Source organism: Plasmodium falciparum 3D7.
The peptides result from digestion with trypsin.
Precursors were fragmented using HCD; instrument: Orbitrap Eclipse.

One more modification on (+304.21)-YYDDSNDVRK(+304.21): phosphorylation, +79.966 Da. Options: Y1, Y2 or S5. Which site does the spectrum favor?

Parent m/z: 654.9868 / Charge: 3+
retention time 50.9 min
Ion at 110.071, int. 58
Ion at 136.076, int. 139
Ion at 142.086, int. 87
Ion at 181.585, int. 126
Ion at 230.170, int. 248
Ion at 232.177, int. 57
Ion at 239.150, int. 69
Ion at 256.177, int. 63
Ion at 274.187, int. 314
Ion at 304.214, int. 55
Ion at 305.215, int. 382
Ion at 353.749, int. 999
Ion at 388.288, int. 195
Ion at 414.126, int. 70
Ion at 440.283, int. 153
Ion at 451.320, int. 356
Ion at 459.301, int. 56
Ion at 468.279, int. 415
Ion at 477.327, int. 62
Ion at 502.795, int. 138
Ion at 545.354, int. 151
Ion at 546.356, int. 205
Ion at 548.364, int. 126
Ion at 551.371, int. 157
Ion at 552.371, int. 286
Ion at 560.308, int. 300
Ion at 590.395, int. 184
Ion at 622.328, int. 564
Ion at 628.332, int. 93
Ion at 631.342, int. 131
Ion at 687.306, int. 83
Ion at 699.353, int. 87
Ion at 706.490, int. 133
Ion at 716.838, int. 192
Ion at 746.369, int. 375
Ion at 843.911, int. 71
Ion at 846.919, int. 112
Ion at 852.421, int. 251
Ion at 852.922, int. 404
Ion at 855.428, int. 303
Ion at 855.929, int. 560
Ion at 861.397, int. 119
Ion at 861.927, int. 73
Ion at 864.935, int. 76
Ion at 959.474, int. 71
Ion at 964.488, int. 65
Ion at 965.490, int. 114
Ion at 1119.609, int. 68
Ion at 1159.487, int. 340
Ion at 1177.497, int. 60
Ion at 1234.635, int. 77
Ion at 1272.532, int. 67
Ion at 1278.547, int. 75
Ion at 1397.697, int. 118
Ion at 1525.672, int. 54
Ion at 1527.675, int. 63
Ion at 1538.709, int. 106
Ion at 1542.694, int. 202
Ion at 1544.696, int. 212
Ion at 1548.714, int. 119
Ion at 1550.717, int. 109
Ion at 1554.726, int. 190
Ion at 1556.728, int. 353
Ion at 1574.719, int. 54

The modification must be on S5, not on Y2, to fit b2+ at 631.342, b3+ at 746.369 and b4+ at 861.397. Checked against b2+ at 631.342, b3+ at 746.369 and b4+ at 861.397: S5 fits, no fit for Y1. The modification resides on S5; written in full, (+304.21)-YYDDS(+79.97)NDVRK(+304.21).

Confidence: almost certain, 99%
Ion assignments:
- 451.320: y1+ +K(+304.21)
- 304.214: y2++ +R
- 706.490: y3+ +V
- 353.749: y3++
- 468.279: b1+ +(+304.21)-Y
- 631.342: b2+ +Y
- 746.369: b3+ +D
- 861.397: b4+ +D
- 590.395: y2-NH3+
- 502.795: y6-H3PO4++
- 1119.609: y7-H3PO4+
- 560.308: y7-H3PO4++
- 1234.635: y8-H3PO4+
- 1397.697: y9-H3PO4+
- 699.353: y9-H3PO4++
- 1159.487: b7-H3PO4+
- 440.283: a1+
- 622.328: precursor-H3PO4+++
- 256.177: VR internal
- 136.076: Y immonium
- 305.215: tag ion